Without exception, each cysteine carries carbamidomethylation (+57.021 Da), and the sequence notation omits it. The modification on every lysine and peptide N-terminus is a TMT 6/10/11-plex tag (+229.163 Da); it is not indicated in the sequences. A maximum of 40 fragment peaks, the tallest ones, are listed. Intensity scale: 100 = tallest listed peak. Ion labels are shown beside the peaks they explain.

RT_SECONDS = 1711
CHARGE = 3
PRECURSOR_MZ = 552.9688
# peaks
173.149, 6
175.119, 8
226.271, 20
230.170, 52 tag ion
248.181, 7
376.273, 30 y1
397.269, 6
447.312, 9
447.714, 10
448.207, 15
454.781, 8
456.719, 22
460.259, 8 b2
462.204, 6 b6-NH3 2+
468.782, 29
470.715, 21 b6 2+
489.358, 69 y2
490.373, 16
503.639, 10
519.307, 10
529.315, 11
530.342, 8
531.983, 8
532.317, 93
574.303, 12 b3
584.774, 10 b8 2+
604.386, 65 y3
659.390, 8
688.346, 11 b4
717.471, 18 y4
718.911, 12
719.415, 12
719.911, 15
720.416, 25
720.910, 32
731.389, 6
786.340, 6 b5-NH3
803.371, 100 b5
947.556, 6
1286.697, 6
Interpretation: TENNDHIN(deam)LK, probability 99%
PTMs: deamidation on N8
Formula: C65[13C]8H119N17[15N]2O24
Share of listed intensity explained: 49%
Backbone bonds with an ion: 8 of 9
From protein: Small ubiquitin-related modifier 2 (SUMO2, P61956)
Location: 12-21
Measured neutral mass: 1655.885 Da
Order taken from the database: T1-E2

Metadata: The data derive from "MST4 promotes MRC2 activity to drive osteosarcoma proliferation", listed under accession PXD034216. Organism(s): Homo sapiens. Recorded for this sample: strain: SaOS-2; material: osteosarcoma cells; tmt mix: MST4 overexpression and empty vector control, three replicates each. Proteins were proteolysed with trypsin. Acquisition: HCD on Orbitrap Fusion.